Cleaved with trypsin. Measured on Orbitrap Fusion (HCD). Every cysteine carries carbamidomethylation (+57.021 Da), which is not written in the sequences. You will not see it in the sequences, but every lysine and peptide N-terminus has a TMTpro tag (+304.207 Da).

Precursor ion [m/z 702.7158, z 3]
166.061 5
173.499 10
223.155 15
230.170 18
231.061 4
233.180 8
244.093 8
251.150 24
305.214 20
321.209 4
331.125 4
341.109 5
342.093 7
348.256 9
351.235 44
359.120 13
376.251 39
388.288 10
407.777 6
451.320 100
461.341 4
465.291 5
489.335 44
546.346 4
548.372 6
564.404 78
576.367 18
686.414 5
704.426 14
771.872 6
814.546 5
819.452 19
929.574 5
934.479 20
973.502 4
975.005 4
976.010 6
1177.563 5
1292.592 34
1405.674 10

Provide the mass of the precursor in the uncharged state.
2105.126 Da, obtained as 3 × (m/z − 1.00728).

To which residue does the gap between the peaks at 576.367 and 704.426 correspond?
The peaks are 128.059 apart, matching glutamine (Q) with residue mass 128.059.

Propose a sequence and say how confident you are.
ALSQDDQDDIHLK
Chance of being right: 99%
Lower-ranked matches: -

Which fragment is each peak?
223.155 = internal IH-CO, 231.061 = internal DD, 244.093 = internal QD, 251.150 = internal IH, 305.214 = cleaved tag, 331.125 = internal SQD, 348.256 = a1, 351.235 = y3++, 359.120 = internal QDD, 376.251 = b1, 407.777 = y4++, 451.320 = y1, 461.341 = a2, 465.291 = y5++, 489.335 = b2, 548.372 = a3, 564.404 = y2, 576.367 = b3, 686.414 = b4-H2O, 704.426 = b4, 771.872 = b11++, 814.546 = y4, 819.452 = b5, 929.574 = y5, 934.479 = b6, 1177.563 = b8, 1292.592 = b9, 1405.674 = b10

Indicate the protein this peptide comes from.
Ras-specific guanine nucleotide-releasing factor 2 (Rasgrf2, Q99JE4), residues 923 to 935 (shared; other genes: 1).